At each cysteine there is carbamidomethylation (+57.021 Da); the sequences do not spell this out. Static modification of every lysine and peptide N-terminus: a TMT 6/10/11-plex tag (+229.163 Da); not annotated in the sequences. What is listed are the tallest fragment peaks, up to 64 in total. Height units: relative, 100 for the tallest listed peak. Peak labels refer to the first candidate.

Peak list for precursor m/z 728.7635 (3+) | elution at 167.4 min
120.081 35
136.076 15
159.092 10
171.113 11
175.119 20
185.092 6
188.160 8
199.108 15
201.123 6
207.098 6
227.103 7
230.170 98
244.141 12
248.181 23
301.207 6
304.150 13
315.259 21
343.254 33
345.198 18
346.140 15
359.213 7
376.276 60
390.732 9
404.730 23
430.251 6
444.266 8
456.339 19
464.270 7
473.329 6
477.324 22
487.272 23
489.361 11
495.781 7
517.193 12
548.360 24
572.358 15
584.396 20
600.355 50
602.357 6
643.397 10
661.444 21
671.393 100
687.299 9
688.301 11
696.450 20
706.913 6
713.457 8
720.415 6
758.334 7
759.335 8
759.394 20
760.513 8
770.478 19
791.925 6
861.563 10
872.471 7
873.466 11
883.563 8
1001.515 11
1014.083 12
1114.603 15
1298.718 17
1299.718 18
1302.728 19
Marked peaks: {"y1": 376.276, "y2": 489.361, "y10++": 713.457, "b1": 345.198, "b2": 444.266, "b4": 759.394, "b5": 872.471, "b11++": 791.925, "W immonium": 159.092, "whole tag": 230.170}
Top candidate: DVWEIPRESLQLIK
How sure: highly likely, 90%
Modifications: only the fixed ones
Molecular formula: C95[13C]8H168N22[15N]2O27
Calculated monoisotopic mass: 2183.2720 Da
Matched intensity: 22%
Bonds covered: 7 of 13
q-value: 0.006
Source protein: Tyrosine-protein kinase Fyn (FYN, P06241)
Taxon: Homo sapiens
Neutral mass: 2183.269 Da

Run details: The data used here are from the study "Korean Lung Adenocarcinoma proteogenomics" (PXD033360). The biological source of the sample is Homo sapiens. Digestion enzyme: trypsin. Fragmentation by HCD; spectra measured on Q Exactive.